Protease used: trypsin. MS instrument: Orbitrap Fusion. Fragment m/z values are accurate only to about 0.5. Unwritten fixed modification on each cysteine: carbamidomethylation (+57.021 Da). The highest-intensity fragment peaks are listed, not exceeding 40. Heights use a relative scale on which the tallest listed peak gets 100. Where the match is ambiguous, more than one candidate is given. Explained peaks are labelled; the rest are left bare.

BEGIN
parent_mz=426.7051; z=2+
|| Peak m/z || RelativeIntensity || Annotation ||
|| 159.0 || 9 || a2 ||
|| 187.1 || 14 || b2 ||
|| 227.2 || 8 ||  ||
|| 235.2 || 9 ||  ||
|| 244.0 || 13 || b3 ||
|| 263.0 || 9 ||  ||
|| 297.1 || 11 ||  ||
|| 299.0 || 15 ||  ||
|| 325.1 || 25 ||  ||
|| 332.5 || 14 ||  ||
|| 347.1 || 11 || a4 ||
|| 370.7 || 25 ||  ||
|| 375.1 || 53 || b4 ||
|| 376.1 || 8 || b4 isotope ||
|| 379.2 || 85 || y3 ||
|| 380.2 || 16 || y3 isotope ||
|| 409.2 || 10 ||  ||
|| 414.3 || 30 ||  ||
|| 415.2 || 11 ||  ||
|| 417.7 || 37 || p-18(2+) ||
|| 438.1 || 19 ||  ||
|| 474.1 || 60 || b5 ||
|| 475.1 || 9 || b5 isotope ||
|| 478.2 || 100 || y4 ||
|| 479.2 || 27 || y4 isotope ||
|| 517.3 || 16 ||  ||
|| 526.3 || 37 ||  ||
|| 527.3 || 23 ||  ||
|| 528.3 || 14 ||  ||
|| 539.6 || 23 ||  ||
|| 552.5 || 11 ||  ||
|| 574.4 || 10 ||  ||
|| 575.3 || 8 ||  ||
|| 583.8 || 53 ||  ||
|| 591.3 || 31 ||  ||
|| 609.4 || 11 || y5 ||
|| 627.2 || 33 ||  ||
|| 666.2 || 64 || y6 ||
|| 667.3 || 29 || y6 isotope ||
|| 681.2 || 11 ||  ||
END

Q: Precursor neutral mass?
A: Take the m/z, subtract 1.00728, multiply what remains by 2, and you get 851.396 Da.

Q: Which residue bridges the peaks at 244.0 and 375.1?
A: The distance between the peaks is 131.1, which fits the residue mass of methionine (M), 131.0.

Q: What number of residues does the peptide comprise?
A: The peptide is 8 residues long.

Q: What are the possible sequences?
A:
1. DAGMVGFR - almost certain, 99%

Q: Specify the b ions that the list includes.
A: b2, b3, b4 and b5.